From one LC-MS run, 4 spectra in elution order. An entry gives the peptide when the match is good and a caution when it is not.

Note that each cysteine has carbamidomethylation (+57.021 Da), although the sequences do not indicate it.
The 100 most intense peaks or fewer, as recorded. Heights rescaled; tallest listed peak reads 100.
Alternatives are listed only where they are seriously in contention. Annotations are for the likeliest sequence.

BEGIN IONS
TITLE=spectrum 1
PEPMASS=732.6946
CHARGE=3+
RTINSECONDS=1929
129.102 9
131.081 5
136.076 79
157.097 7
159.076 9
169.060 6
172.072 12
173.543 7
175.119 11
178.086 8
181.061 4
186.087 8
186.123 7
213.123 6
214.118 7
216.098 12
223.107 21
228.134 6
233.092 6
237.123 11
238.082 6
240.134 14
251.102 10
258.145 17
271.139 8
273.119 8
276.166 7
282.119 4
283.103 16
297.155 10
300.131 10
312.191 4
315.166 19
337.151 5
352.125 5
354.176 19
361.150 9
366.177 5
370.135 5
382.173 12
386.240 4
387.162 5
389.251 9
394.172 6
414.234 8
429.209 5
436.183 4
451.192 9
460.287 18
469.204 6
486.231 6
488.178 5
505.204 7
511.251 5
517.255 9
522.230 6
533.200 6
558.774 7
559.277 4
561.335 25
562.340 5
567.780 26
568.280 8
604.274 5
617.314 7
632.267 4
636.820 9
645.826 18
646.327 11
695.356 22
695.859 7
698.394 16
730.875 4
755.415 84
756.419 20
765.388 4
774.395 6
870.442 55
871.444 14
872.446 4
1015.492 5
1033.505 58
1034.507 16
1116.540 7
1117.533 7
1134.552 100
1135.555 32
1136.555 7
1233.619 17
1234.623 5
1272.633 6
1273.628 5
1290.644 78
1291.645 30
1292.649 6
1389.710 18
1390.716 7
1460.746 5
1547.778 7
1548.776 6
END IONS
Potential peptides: none found

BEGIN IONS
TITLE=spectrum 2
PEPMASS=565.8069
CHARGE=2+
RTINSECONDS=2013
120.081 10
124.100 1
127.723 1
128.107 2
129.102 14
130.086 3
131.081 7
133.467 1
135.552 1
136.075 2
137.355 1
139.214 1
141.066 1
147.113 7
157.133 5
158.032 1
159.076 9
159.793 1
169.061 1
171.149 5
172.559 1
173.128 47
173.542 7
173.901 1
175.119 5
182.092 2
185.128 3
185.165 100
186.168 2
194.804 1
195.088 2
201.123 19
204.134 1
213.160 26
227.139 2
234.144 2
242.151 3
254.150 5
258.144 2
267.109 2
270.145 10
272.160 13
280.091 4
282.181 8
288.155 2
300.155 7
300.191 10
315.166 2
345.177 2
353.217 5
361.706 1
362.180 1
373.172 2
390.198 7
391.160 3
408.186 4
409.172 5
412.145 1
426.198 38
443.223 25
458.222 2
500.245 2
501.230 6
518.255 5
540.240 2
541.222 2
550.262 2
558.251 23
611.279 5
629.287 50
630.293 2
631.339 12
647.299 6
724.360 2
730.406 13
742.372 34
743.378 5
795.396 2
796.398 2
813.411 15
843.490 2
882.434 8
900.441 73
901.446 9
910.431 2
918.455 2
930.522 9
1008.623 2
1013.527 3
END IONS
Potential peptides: no confident match

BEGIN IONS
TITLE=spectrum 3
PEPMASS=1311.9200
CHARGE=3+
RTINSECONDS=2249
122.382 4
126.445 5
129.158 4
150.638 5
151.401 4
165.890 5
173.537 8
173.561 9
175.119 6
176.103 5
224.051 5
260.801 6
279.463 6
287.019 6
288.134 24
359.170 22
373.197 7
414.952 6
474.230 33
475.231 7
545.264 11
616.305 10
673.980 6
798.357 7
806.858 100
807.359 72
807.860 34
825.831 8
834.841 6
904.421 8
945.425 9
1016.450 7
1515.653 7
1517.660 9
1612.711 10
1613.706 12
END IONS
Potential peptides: unknown

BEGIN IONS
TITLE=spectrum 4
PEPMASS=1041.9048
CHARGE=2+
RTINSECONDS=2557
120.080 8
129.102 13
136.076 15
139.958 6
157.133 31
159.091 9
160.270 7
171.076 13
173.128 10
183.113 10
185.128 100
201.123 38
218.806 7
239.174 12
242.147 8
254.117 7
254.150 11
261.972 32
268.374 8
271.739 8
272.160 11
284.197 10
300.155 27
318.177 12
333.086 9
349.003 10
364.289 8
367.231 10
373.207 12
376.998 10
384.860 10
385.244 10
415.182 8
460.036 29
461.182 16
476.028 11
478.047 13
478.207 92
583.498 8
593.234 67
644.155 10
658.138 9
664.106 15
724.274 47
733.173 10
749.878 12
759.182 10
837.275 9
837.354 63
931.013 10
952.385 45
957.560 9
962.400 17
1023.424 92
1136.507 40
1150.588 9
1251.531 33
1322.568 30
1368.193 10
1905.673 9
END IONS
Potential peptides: none found

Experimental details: The peptides result from digestion with trypsin. Spectrometer: Orbitrap Fusion.